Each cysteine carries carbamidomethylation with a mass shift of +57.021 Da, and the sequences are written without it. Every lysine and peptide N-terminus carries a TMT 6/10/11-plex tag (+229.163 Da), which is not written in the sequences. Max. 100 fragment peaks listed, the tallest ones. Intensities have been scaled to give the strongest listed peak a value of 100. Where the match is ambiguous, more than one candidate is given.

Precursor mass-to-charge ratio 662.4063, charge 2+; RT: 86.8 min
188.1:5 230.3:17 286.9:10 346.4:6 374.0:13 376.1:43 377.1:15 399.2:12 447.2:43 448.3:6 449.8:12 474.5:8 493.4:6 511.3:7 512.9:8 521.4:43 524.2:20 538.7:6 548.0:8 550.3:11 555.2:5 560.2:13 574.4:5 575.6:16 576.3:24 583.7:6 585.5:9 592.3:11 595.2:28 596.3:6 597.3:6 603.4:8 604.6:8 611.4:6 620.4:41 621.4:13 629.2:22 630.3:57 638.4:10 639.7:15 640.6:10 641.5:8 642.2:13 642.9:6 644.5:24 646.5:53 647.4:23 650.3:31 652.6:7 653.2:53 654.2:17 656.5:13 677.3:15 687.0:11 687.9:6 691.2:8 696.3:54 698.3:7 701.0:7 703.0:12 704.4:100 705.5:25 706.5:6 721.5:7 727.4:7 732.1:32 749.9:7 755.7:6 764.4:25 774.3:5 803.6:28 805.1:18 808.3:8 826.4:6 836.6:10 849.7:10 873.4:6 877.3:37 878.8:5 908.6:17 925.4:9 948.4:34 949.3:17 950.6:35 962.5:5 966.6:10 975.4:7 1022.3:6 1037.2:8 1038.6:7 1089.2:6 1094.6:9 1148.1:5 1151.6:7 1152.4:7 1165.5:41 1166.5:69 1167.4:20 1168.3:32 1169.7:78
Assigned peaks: 376.1 = y1 +K | 447.2 = y2 +A | 647.4 = y4 +SI | 704.4 = y5 +G | 803.6 = y6 +V | 950.6 = y7 +F | 521.4 = b3 +GSF | 620.4 = b4 +V | 677.3 = b5 +G | 764.4 = b6 +S | 948.4 = b8 +IA | 592.3 = a4 | 653.2 = precursor-H2O++ | 377.1 = y1 isotope | 448.3 = y2 isotope | 621.4 = b4 isotope | 705.5 = y5 isotope | 949.3 = b8 isotope
Ranking:
1) GSFVGSIAK 0.99
PTMs: only the fixed ones; Chemical formula: C55[13C]8H104N12[15N]2O16; Monoisotopic mass: 1322.7964 Da; Cleavages seen: 7 of 8; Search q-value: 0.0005

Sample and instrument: The study's record names Homo sapiens and Mus musculus. Recorded for this sample: material: hippocampus; tmt channels: Ubqln2 knockout and wild type littermates mixed; method: TMT10-plex SPS-MS3, Orbitrap Fusion; fraction: 4. Digestion was done with trypsin. Fragmentation by CID. Low-resolution MS/MS; allow 0.5 m/z on fragment masses.